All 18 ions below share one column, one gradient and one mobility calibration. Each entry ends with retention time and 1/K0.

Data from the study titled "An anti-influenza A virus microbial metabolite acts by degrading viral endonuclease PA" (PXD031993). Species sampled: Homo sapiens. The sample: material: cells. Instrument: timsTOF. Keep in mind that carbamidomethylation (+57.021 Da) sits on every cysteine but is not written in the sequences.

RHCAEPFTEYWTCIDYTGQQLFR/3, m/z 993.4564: 76.7 min, 1/K0 1.034
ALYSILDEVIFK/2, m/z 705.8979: 87.1 min, 1/K0 1.008
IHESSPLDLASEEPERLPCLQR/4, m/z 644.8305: 55.0 min, 1/K0 0.919
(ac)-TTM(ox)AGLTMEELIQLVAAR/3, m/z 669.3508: 83.8 min, 1/K0 0.867
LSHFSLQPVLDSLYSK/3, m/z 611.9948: 72.9 min, 1/K0 0.845
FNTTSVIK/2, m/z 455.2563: 26.5 min, 1/K0 0.807
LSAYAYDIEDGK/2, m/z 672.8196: 38.1 min, 1/K0 0.987
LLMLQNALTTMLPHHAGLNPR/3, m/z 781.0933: 74.8 min, 1/K0 0.999
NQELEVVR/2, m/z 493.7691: 22.2 min, 1/K0 0.854
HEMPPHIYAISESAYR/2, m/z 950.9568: 35.8 min, 1/K0 1.146
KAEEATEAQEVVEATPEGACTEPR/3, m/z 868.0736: 32.8 min, 1/K0 1.099
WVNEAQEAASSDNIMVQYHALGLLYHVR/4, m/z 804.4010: 75.1 min, 1/K0 1.049
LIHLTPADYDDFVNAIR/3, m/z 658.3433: 74.4 min, 1/K0 0.918
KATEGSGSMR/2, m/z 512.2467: 4.5 min, 1/K0 0.834
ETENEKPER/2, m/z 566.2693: 6.3 min, 1/K0 0.880
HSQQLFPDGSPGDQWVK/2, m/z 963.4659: 48.2 min, 1/K0 1.152
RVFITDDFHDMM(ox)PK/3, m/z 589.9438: 42.6 min, 1/K0 0.885
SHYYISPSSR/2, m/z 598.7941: 14.9 min, 1/K0 0.926